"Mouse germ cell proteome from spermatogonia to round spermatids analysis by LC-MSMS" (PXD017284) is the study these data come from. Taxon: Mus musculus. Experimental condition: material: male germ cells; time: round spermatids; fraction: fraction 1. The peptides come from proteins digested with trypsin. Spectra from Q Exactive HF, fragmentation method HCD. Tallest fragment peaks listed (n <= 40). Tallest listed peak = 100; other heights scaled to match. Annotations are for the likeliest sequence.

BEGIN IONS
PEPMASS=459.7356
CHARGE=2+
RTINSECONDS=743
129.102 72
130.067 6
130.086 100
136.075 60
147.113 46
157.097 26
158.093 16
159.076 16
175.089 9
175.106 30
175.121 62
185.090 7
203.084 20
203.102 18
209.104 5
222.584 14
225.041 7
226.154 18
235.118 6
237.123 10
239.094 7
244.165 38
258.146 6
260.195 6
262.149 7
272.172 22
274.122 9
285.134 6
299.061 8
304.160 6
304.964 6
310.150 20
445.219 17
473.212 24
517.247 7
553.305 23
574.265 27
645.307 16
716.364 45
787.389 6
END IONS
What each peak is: y1-H2O (129.102), y1-NH3 (130.086), imm(Y) (136.075), y1 (147.113), a2 (175.106), b2-H2O (185.090), b2 (203.102), internal-AH (209.104), y2-H2O (226.154), internal-HP (235.118), y2 (244.165), internal-TAH (310.150), internal-YTAH (473.212), y5 (553.305), y6 (716.364)
Putative peptide: TTYTAHPK
Confidence in the match: 0.99
Could also be: none close
Modified residues: none; Calculated mass: 917.4607 Da; Mass error: -4.4 ppm; Explained intensity: 60%; Bonds covered: 4 of 7; Source protein: Hepatocyte growth factor-regulated tyrosine kinase substrate (Hgs, Q99LI8); Location: 284-291; Protein's organism: Mus musculus